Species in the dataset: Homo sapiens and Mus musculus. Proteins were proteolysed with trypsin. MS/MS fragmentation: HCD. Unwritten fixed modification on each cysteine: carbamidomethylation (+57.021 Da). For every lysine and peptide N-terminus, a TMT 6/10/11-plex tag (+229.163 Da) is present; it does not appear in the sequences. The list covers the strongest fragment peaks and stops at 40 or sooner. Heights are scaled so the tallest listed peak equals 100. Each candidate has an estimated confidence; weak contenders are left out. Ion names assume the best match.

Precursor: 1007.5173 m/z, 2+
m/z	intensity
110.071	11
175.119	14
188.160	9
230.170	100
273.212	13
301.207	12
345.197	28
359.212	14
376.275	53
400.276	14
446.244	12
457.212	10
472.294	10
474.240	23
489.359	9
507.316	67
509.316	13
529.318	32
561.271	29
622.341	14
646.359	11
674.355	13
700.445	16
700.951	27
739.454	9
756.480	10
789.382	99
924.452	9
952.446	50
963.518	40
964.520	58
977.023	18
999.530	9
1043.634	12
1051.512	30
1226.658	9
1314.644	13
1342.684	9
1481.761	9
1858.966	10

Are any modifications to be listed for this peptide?
The answer is no.

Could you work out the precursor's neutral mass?
With 1.00728 as the proton mass, (m/z − 1.00728) × 2 = 2013.020 Da.

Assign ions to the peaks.
tag ion at 230.170; b5 at 789.382; y2 at 507.316; y1 at 376.275; b6 at 952.446; y6 at 963.518; b7 at 1051.512; b3 at 561.271; b1 at 345.197; b2 at 474.240; y3 at 622.341; b4 at 674.355; a2 at 446.244; a4 at 646.359; int. PMLD at 457.212; a6 at 924.452

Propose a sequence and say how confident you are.
DESIDYVPMLDMK
Match confidence: confident, 99%

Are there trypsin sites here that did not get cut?
Zero missed sites.